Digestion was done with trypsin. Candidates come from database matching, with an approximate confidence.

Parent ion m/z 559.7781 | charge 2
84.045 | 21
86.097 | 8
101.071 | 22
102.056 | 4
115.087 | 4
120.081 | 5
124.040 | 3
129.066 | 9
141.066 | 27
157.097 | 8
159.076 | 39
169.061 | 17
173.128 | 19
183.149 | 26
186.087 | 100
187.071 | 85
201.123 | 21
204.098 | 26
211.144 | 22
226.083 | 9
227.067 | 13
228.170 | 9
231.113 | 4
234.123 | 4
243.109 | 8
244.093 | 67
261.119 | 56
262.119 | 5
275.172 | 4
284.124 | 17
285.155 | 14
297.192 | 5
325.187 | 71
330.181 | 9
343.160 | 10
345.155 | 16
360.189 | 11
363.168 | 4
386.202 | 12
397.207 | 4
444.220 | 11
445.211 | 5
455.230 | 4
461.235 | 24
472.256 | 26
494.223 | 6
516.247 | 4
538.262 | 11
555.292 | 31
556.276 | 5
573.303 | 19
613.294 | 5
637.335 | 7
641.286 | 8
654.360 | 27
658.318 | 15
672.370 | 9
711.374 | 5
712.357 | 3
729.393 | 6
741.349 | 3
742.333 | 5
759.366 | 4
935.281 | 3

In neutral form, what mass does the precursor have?
First m/z − 1.00728, then × 2: 1117.542 Da.

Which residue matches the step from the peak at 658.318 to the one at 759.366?
The match is threonine (T): gap 101.048, residue mass 101.048.

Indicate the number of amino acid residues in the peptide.
Its length is 11 residues.

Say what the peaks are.
ion	m/z
y2 +QG	204.098
y3 +G	261.119
y4 +V	360.189
y5 +T	461.235
b2 +GE	187.071
b3 +P	284.124
b4 +L	397.207
b6 +NF	658.318
b7 +T	759.366
y2-18	186.087
y3-18	243.109
y3-17	244.093
y4-17	343.160
b2-18	169.061
b5-17	494.223
b7-18	741.349
b7-17	742.333
a2	159.076
internal VGQ	285.155
internal PLN	325.187
internal NFT-18	345.155
internal NFT	363.168
internal TVGQ	386.202
internal PLNF	472.256
internal PLNFT	573.303
internal PLNFTV	672.370
immonium E-18	84.045
immonium L/I	86.097
immonium Q	101.071
immonium E	102.056
immonium F	120.081

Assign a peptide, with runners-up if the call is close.
1. GEPLNFTVGQG	very strong